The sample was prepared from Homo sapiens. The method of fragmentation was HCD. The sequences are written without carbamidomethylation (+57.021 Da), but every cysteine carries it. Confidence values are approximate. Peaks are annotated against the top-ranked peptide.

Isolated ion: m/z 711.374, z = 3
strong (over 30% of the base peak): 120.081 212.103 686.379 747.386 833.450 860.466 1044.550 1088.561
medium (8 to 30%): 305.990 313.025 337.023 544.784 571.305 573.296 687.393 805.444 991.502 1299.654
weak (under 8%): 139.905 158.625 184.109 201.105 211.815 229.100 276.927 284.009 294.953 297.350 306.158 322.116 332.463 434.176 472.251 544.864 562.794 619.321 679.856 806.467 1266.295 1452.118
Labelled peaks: b7 (833.45); y7 (860.47); y9 (1088.56); b9 (1044.55); b6 (686.38); F immonium (120.08); y6 (747.39); internal-PN (212.10); y9²⁺ (544.78); b10²⁺ (571.31); b5 (573.30); y11 (1299.65); y8 (991.50); b4 (472.25); internal-PM (229.10); y5 (619.32); y2 (306.16); b10-NH3²⁺ (562.79); internal-PN-CO (184.11); internal-PM-CO (201.11)
Top hit: RISDTIFPNPMLQEAIRM [99%]
Modified residues: none
Molecular formula: C93H154N26O27S2
Calculated mass: 2131.0918 Da
Share of listed intensity explained: 78%
Protein's organism: Homo sapiens
Observed mass: 2131.100 Da